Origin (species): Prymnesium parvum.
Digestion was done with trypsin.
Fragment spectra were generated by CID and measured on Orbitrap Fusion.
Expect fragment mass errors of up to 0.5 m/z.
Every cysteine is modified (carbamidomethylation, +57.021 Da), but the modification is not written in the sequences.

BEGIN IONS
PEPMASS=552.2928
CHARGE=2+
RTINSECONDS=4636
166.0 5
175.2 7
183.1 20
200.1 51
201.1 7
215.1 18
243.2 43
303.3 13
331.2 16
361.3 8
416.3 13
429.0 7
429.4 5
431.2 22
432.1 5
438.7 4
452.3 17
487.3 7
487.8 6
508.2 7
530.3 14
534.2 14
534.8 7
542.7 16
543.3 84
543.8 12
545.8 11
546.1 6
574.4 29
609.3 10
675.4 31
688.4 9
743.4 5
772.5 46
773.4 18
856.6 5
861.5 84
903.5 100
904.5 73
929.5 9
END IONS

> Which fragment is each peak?
175.2 is y_1, 303.3 is y_2, 416.3 is y_3, 487.3 is y_4, 574.4 is y_5, 675.4 is y_6, 861.5 is y_7, 431.2 is y_7 2+, 243.2 is b_2, 429.4 is b_3, 530.3 is b_4, 688.4 is b_6, 929.5 is b_8, 215.1 is a_2, 543.3 is parent-H2O 2+

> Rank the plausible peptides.
LEWTSALQR, very strong, 99%

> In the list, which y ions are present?
y1, y2, y3, y4, y5, y6 and y7.

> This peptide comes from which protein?
PH domain-containing protein (AB1Y20_013523, A0AB34II38), residues 116 to 124.

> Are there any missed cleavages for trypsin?
No.